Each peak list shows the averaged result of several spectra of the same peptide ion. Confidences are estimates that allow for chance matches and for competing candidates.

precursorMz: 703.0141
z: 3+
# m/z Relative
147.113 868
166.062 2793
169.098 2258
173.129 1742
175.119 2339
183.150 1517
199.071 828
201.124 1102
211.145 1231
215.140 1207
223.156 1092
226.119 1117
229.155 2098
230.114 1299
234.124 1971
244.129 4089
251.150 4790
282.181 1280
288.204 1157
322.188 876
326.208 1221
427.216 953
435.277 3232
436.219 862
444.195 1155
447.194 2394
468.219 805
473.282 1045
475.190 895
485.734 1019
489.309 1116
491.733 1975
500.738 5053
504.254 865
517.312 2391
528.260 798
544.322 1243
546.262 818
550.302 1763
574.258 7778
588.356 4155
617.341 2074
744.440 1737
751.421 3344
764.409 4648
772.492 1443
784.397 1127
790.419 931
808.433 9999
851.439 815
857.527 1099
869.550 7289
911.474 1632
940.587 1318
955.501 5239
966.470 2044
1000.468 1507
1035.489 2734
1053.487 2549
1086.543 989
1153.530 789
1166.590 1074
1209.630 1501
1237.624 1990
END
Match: IHAEVPLSEMF(+44.99)GYATQLR
Estimated confidence: firm, 99%
Backbone bonds with an ion: 10 of 17; Protein's organism: Escherichia coli; Stretches of unproven order: I1-H2, P6-F11, T15-Q16
Peak labels: y1 175.119 | a2 223.156 | b4++ 226.119 | b2 251.150 | y2 288.204 | b3 322.188 | PLSE internal 427.216 | y4 517.312 | b5 550.302 | y5 588.356 | y6 751.421 | y7-H2O 790.419 | y7 808.433

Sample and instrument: Sample source (organism): Escherichia coli. The fragments were produced by HCD.